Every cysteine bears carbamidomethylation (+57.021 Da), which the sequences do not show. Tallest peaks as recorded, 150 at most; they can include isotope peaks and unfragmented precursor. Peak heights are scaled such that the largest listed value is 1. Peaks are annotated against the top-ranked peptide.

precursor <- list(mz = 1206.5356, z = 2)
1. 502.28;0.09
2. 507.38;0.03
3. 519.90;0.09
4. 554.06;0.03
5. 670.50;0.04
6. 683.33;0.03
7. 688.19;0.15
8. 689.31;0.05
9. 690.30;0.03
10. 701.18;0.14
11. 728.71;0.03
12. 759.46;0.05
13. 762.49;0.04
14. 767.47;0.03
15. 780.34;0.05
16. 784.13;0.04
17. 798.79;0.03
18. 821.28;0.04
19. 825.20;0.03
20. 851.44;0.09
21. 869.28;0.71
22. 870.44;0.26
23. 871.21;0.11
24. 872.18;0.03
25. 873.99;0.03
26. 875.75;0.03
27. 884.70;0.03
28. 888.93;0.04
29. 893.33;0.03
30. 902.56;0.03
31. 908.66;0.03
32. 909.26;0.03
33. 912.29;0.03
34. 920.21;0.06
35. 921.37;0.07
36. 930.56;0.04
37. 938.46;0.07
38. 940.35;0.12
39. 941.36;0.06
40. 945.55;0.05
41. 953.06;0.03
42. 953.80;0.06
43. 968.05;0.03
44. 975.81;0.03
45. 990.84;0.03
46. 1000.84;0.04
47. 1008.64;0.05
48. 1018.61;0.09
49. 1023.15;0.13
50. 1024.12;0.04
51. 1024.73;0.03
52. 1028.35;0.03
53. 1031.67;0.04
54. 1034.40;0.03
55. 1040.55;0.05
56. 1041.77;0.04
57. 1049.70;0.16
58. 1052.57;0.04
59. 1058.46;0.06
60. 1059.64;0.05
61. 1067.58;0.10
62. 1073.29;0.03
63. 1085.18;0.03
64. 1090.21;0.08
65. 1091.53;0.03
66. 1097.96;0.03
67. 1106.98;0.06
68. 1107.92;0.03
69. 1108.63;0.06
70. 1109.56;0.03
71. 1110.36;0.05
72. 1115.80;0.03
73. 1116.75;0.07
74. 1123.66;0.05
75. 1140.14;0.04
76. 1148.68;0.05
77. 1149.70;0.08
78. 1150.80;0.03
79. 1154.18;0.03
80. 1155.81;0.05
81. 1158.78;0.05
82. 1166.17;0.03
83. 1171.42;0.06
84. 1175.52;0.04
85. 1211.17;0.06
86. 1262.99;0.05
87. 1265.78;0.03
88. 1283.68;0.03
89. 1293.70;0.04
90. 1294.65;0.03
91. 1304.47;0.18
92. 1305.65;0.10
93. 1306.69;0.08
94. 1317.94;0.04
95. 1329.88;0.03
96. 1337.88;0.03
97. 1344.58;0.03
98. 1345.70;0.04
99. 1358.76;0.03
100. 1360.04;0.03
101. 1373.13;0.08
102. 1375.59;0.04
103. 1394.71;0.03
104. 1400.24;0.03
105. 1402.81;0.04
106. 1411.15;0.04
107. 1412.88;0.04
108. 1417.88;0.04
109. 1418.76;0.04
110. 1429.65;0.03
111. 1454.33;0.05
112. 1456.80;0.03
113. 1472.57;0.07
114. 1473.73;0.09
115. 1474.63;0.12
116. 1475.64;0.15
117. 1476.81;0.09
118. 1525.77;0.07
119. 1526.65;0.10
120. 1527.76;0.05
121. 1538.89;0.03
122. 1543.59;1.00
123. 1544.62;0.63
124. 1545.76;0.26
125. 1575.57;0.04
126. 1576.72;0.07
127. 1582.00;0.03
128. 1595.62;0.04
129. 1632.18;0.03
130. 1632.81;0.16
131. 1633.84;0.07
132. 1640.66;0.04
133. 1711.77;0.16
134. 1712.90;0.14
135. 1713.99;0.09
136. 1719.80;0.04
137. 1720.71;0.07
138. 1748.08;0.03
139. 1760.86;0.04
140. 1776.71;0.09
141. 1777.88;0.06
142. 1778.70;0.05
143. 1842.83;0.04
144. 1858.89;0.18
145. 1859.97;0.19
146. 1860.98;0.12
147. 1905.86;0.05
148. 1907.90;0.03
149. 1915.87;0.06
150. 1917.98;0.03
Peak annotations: 1543.59 b_15, 869.28 y_8, 1544.62 b_15 isotope, 870.44 y_8 isotope, 1859.97 b_18 isotope, 1858.89 b_18, 1304.47 y_12, 1711.77 b_17, 1632.81 y_16, 701.18 y_6, 1712.90 b_17 isotope, 1023.15 b_20^2+, 1474.63 y_14, 940.35 y_9, 1526.65 b_15-NH3, 1305.65 y_12 isotope, 1067.58 y_21^2+, 851.44 y_17-H2O^2+ or y_8-H2O, 1776.71 y_18, 1633.84 y_16 isotope, 1472.57 b_14, 1777.88 y_18 isotope, 941.36 y_9 isotope, 1915.87 b_19, 920.21 b_9-H2O, 1905.86 y_19, 1527.76 b_15-NH3 isotope, 1640.66 b_16, 1719.80 y_17, 554.06 y_5, 1344.58 b_13
Peptide: DYVEEGSGTGIVHQAPAFGEADY (0.99)
Modifications: none
Chemical formula: C106H150N26O39
Calculated mass: 2411.0553 Da
Share of listed intensity explained: 47%
Cleavages seen: 15 of 22
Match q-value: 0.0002
From protein: Isoleucine--tRNA ligase, cytoplasmic (irs1, O13651)
Species: Schizosaccharomyces pombe
Measured neutral mass: 2411.057 Da

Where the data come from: Biological source: Schizosaccharomyces pombe OY26. Recorded for this sample: strain: oy26; material: whole cell lysate; extract: in-gel digest with AspN. Digest: Asp-N. The spectra come from LTQ Orbitrap Elite, and fragmentation was by CID. MS2 resolution: low (0.5 m/z tolerance).